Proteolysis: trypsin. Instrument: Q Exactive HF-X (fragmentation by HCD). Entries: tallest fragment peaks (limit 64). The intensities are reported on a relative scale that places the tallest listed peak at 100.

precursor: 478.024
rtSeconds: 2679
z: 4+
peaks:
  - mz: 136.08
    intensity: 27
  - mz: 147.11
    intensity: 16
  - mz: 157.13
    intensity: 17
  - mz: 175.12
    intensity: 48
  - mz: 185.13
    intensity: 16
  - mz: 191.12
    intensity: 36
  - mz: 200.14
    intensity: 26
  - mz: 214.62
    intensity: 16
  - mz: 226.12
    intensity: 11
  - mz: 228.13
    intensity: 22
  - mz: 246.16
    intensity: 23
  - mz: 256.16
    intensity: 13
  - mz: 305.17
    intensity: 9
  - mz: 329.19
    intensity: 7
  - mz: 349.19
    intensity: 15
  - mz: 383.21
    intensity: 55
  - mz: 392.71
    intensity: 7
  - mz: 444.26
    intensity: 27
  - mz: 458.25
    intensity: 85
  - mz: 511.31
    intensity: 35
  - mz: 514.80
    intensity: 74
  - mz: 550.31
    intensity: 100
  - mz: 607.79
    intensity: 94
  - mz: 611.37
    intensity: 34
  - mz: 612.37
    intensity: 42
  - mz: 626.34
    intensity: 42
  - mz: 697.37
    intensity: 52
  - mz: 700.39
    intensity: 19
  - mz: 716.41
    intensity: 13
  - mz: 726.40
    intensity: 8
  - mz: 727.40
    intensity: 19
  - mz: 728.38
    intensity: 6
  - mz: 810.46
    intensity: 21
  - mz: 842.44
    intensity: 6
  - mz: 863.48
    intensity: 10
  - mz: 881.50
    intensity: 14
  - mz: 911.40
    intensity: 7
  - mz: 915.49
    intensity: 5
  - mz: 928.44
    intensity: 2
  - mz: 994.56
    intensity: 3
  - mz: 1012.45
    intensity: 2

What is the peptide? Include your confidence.
RRDISSSLIALADKHAR (prob. 0.99)

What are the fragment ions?
  157.13 internal IA-CO
  175.12 y(1)
  185.13 internal IA
  214.62 b(3) 2+
  246.16 y(2)
  256.16 y(4) 2+
  349.19 y(6) 2+
  383.21 y(3)
  392.71 b(7)-H2O 2+
  458.25 b(8) 2+
  511.31 y(4)
  514.80 b(9) 2+
  550.31 b(10) 2+
  626.34 y(5)
  697.37 y(6)
  810.46 y(7)
  863.48 y(8)-H2O
  881.50 y(8)
  915.49 b(8)

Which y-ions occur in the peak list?
y1, y2, y3, y4, y5, y6, y7 and y8.

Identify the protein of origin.
Metastasis-associated protein MTA1 isoform 11 (Mta1, M1VHG6), residues 48 to 64.